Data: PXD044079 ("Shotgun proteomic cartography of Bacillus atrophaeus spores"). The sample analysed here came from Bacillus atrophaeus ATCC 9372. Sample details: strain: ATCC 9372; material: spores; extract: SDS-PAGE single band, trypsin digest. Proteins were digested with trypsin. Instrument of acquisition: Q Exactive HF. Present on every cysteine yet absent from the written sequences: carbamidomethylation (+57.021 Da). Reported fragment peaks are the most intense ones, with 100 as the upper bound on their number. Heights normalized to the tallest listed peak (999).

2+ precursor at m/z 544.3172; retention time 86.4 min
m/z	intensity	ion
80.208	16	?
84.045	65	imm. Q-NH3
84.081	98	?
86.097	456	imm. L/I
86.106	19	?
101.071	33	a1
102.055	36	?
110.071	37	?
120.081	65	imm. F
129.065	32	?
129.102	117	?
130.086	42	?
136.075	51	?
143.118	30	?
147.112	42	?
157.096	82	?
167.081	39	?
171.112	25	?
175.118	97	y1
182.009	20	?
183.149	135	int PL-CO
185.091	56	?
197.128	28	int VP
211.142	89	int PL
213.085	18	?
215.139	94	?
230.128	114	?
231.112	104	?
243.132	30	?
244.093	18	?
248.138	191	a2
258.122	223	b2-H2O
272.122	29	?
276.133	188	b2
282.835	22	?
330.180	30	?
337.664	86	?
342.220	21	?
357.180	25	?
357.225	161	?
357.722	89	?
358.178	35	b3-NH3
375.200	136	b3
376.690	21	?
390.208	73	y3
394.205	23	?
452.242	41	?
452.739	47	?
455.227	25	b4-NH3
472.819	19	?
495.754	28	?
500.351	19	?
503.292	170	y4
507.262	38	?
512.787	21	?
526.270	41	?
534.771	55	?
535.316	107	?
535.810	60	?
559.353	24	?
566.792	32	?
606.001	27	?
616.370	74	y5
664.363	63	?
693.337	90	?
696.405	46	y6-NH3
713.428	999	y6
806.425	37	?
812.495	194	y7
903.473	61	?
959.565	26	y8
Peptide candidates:
* QFVPLLSQR (confidence 0.99)
PTMs: none
Chemical formula: C50H82N14O13
Calculated monoisotopic mass: 1086.6186 Da
Explained intensity: 58%
Bonds covered: 7 of 8
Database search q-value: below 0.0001
Species: Bacillus atrophaeus
Measured neutral mass: 1086.620 Da
Residues the ladder does not order: S7-Q8